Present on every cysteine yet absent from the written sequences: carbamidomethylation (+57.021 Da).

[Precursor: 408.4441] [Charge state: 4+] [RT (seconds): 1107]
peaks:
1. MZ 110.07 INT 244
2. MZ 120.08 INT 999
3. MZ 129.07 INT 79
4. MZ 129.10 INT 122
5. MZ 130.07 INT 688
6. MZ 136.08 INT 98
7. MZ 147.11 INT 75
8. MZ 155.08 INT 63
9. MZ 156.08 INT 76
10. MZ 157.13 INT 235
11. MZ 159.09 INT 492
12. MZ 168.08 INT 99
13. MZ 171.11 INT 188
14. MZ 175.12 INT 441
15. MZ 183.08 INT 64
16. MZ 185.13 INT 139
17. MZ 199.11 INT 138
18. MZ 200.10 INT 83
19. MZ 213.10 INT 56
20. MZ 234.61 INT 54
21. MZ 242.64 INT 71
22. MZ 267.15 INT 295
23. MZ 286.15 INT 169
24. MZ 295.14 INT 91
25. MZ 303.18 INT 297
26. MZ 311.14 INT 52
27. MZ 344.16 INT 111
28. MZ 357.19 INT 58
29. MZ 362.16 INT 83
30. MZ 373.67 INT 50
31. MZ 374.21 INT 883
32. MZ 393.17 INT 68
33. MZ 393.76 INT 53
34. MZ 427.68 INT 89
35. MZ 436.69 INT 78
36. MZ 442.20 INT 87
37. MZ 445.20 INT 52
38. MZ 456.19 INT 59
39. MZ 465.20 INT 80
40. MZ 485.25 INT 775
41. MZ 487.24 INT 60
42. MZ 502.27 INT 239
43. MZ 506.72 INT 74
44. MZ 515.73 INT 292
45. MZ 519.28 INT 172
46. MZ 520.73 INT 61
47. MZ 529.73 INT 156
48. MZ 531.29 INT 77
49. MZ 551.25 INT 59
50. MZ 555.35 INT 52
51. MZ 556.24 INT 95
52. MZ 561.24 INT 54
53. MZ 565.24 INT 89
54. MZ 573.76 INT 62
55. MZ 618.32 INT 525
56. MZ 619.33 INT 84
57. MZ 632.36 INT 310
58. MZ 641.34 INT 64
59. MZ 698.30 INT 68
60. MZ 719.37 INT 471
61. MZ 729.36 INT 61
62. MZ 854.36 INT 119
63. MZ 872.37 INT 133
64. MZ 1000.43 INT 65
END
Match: FFEHHSSWAQAQR
Confidence: confident, 99%
Mods: none; Intensity explained: 54%; Cleavages seen: 10 of 12; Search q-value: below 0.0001; From protein: C-type mannose receptor 2 (Mrc2, Q64449); Residues: 838-850; Organism: Mus musculus
Fragment assignments:
175.12  y(1)+
303.18  y(2)+
374.21  y(3)+
502.27  y(4)+
295.14  b(2)+
561.24  b(4)+
698.30  b(5)+
393.17  b(6)++
872.37  b(7)+
436.69  b(7)++
529.73  b(8)++
565.24  b(9)++
286.15  y(2)-NH3+
357.19  y(3)-NH3+
485.25  y(4)-NH3+
854.36  b(7)-H2O+
427.68  b(7)-H2O++
520.73  b(8)-H2O++
556.24  b(9)-H2O++
267.15  a(2)+
200.10  int AQ
362.16  int HHS
110.07  immonium H
120.08  immonium F
159.09  immonium W

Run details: The material is from Mus musculus. Digestion protease: trypsin. Setup: Orbitrap Exploris 480, HCD.